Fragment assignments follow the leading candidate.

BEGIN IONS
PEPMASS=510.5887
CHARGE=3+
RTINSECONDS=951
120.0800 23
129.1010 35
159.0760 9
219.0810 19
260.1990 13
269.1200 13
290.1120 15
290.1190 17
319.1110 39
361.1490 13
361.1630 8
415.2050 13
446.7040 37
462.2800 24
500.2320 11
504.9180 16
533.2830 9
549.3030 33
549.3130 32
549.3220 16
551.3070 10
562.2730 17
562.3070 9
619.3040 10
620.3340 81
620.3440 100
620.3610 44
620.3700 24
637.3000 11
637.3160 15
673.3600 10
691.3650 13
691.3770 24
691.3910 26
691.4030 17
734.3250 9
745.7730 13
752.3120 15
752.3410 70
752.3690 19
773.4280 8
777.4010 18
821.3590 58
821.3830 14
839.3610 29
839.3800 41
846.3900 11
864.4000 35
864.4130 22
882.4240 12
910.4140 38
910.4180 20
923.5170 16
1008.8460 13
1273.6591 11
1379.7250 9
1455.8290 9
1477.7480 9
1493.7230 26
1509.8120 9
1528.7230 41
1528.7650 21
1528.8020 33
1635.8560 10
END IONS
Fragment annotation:
mz,ion
620.3440,y6
752.3410,b6
821.3590,b7-H2O
910.4140,b8
446.7040,b8-H2O 2+
129.1010,y1-H2O
549.3030,y5
839.3610,b7
462.2800,y4
691.3770,y7
120.0800,F immonium
562.2730,b4-H2O
290.1190,internal-ASM
504.9180,prec-NH3 3+
637.3160,b5
260.1990,y2
269.1200,b2-NH3
415.2050,b3-H2O
882.4240,a8
673.3600,y7-H2O
619.3040,b5-H2O
734.3250,b6-H2O
Proposed sequence: ERFFGDSAASMAIK
Confidence: secure, 99%
Other contenders: none in contention
Mods: none
Monoisotopic mass: 1528.7344 Da
Precursor error: +6.4 ppm
Bonds covered: 7 of 13
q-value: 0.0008
Residues the ladder does not order: E1-G5, M11-A12, I13-K14

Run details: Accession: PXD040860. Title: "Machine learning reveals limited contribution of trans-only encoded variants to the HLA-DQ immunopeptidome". The sample derives from Homo sapiens. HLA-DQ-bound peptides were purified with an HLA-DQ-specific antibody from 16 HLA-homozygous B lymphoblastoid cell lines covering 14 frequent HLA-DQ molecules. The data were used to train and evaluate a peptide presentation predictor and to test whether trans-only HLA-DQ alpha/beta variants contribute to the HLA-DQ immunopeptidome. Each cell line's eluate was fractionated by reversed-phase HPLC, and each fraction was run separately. Conditions of this sample: run type: fraction series; strain: IHW09061; material: HLA-homozygous B lymphoblastoid cells; medium: RPMI with 15% fetal bovine serum and sodium pyruvate; extract: HLA-DQ-bound peptides (SPVL3 antibody affinity eluate); fraction: RP-HPLC fraction 21. Was there a digestion step? No, the peptides were measured without protease treatment. The mass spectrometer was TripleTOF 5600.